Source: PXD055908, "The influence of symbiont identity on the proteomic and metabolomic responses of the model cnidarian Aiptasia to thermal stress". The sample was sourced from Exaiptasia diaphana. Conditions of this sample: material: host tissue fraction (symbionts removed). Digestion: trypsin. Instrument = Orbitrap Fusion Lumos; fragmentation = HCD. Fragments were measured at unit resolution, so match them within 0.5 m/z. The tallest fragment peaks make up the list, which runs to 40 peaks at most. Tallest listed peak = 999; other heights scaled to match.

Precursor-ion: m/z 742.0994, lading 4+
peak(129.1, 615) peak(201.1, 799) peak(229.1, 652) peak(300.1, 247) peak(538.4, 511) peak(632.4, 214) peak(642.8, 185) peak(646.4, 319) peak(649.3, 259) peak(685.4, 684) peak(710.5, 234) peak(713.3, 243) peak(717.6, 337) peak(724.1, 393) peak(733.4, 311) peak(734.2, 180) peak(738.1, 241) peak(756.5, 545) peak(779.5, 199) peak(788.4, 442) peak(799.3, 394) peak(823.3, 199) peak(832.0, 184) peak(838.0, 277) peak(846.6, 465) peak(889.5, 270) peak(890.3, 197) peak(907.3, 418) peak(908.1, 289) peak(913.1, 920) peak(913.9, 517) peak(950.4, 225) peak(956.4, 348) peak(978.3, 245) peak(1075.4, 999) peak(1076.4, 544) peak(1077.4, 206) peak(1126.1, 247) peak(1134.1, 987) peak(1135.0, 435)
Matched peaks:
129.1 y1-H2O
201.1 a2
229.1 b2
300.1 b3
538.4 y10++
642.8 y17+++
646.4 b12++
649.3 y6
724.1 y13++ or y19+++
756.5 y20+++
779.5 y14-H2O++ or b8-NH3
788.4 y14++
799.3 y21+++
838.0 y15++
846.6 y23+++
889.5 y24+++ or y8-H2O
907.3 y8
913.1 y25+++
956.4 y26+++
978.3 y9
1075.4 y10
1076.4 y10 isotope
1134.1 y20++
First choice: VEAEAAKPDENHVEENKPAEESQSAEK (0.99)
PTMs: none
Calculated monoisotopic mass: 2964.3585 Da
Share of listed intensity explained: 69%
Protein's organism: Exaiptasia diaphana
Neutral mass: 2964.368 Da